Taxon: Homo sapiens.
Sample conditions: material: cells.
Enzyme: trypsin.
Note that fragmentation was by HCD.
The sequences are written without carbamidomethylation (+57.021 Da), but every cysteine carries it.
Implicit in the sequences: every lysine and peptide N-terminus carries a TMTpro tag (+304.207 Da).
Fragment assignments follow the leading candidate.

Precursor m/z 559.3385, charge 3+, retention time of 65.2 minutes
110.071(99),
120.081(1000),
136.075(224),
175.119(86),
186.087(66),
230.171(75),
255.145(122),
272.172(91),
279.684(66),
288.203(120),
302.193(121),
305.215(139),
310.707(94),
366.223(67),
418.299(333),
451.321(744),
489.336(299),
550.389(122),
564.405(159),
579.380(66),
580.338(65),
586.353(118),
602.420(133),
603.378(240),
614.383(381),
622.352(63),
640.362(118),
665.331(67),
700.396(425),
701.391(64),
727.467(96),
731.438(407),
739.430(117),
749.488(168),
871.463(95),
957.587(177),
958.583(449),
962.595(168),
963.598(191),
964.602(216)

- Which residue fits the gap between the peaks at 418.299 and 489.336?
  The observed gap, 71.037, agrees with the residue mass of alanine (A), 71.037.

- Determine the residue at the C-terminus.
  Lysine (K).

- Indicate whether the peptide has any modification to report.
  Modifications to report: none.

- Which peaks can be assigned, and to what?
  y1 = 451.321, y2 = 614.383, y3 = 727.467, b1 = 418.299, b2 = 489.336, b3 = 603.378, b4 = 731.438, b3-NH3 = 586.353, int(AN) = 186.087, F immonium = 120.081, Y immonium = 136.075, cleaved tag = 305.215

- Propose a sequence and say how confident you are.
  1) LANQFAIYK - confident

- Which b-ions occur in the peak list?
  b1, b2, b3 and b4.

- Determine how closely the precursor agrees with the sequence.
  The theoretical value, m/z 559.3391, yields a relative error of -1.0 ppm.

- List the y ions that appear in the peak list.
  y1, y2 and y3.

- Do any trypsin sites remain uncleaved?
  It has none.